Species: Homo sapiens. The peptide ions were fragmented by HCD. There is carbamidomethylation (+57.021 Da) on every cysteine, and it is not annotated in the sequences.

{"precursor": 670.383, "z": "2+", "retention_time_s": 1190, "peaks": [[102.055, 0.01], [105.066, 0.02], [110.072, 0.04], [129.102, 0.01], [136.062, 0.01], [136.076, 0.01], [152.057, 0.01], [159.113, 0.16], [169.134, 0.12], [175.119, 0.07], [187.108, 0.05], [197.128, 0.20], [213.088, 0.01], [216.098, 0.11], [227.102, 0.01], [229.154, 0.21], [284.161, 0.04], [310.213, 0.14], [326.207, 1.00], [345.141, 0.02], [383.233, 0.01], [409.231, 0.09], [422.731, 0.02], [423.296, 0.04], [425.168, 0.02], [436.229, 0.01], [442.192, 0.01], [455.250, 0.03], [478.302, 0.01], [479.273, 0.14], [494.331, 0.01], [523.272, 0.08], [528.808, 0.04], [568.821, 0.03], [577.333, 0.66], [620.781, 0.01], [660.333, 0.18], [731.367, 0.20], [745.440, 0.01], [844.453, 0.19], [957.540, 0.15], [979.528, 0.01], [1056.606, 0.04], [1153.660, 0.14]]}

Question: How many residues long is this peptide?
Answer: 12 amino acid residues.

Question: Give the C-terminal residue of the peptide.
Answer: Arginine (R).

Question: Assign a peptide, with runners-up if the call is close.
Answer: SVPVLLAHNPHR (prob. 0.99)

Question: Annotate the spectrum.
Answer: [(175.119, "y1"), (409.231, "y3"), (523.272, "y4"), (660.333, "y5"), (731.367, "y6"), (844.453, "y7"), (422.731, "y7^2"), (957.540, "y8"), (479.273, "y8^2"), (1056.606, "y9"), (528.808, "y9^2"), (1153.660, "y10"), (577.333, "y10^2"), (187.108, "b2"), (284.161, "b3"), (383.233, "b4"), (568.821, "y10-NH3^2"), (478.302, "b5-H2O"), (159.113, "a2"), (169.134, "VP-CO internal"), (197.128, "VP internal"), (310.213, "PVL internal"), (423.296, "PVLL internal"), (436.229, "LAHN internal"), (494.331, "PVLLA internal"), (110.072, "imm(H)")]